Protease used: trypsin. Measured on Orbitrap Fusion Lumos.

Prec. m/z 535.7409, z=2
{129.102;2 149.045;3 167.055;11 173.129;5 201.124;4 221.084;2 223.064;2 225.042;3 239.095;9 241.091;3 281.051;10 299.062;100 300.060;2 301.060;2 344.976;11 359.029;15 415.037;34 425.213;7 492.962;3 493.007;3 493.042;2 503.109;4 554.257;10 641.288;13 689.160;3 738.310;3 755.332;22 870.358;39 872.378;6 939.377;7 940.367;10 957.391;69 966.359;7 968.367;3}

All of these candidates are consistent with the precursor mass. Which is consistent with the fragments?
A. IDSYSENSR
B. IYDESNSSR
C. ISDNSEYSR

The answer is ISDNSEYSR, option C.

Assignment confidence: confident
Assigned peaks:
* 957.391 = y8
* 870.358 = y7
* 755.332 = y6
* 641.288 = y5
* 554.257 = y4
* 940.367 = y8-NH3
* 939.377 = y8-H2O
* 425.213 = y3
* 173.129 = a2
* 201.124 = b2
* 738.310 = y6-NH3